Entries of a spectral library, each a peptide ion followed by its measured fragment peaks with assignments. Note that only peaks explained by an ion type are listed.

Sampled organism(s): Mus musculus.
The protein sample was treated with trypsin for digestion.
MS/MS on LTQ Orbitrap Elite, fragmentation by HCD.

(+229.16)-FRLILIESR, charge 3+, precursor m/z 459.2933
(102.055,121) = imm E
(112.087,273) = imm R-17
(120.081,236) = imm F
(158.093,310) = y1-17
(175.119,618) = y1
(199.181,245) = internal-LI-28
(215.140,53) = internal-IE-28
(217.082,45) = internal-ES
(227.176,227) = internal-LI
(230.171,291) = tag ion
(243.135,79) = internal-IE
(245.125,280) = y2-17
(262.152,1000) = y2
(267.174,437) = b2^2
(323.717,111) = b3^2
(340.261,53) = internal-LIL
(349.245,73) = a1
(373.185,65) = y3-18
(374.167,94) = y3-17
(377.240,189) = b1
(380.259,192) = b4^2
(391.195,367) = y3
(436.801,301) = b5^2
(491.319,130) = y8-18^2
(493.345,115) = b6^2
(504.279,532) = y4
(516.314,705) = b2-17
(557.863,111) = b7^2
(617.363,624) = y5
(629.399,458) = b3-17
(730.448,237) = y6
(742.483,185) = b4-17
(843.532,169) = y7
(855.568,52) = b5-17
(872.594,71) = b5
(982.604,57) = y8-17
Estimated probability: 99%

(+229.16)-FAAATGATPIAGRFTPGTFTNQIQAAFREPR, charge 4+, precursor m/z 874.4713
(101.071,98) = imm Q
(112.087,94) = imm R-17
(115.087,63) = internal-AA-28
(120.081,365) = imm F
(143.082,69) = internal-AA
(155.082,47) = internal-PG
(175.120,268) = y1
(183.150,135) = internal-PI-28
(191.118,111) = internal-AF-28
(211.145,57) = internal-PI
(212.103,48) = internal-ATG-18
(219.114,130) = internal-AF
(230.115,87) = internal-ATG
(230.171,497) = tag ion
(255.145,115) = y2-17
(272.173,1000) = y2
(290.151,88) = internal-AAF
(349.245,153) = a1
(377.239,241) = b1
(401.215,43) = y3
(420.281,56) = a2
(448.278,219) = b2
(519.315,216) = b3
(590.353,209) = b4
(687.357,47) = y5-17
(691.402,89) = b5
(748.421,186) = b6
(758.395,81) = y6-17
(819.458,201) = b7
(829.433,124) = y7-17
(846.456,53) = y7
(902.499,54) = b8-18
(916.978,81) = y16^2
(920.507,191) = b8
(957.491,158) = y8-17
(974.518,90) = y8
(1070.575,81) = y9-17
(1139.088,43) = y20-17^2
(1140.604,46) = b21^2
(1174.604,49) = y21-17^2
(1279.663,63) = y23-17^2
Estimated probability: 99%

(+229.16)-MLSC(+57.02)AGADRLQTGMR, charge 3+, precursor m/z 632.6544
(104.053,230) = imm M
(112.087,224) = imm R-17
(133.043,307) = imm C(cam)
(158.093,141) = y1-17
(175.119,785) = y1
(201.123,73) = internal-LS
(230.170,1000) = tag ion
(248.070,79) = internal-SC(+57.02)
(289.133,91) = y2-17
(333.216,155) = a1
(346.154,73) = y3-17
(361.211,313) = b1
(363.179,118) = y3
(431.241,223) = y7^2
(447.204,68) = y4-17
(464.229,184) = y4
(474.297,252) = b2
(543.317,90) = b3-18
(561.328,312) = b3
(575.265,80) = y5-17
(592.286,219) = y5
(596.300,66) = b9^2
(693.364,97) = a4
(705.373,318) = y6
(711.834,112) = y13^2
(721.358,197) = b4
(768.375,183) = y14^2
(792.399,78) = b5
(844.452,146) = y7-17
(849.421,155) = b6
(861.424,68) = b14^2
(959.467,150) = y8-17
(1035.480,96) = b8
(1087.533,213) = y10-17
(1158.566,135) = y11-17
(1318.596,82) = y12-17
(1405.626,192) = y13-17
Estimated probability: 99%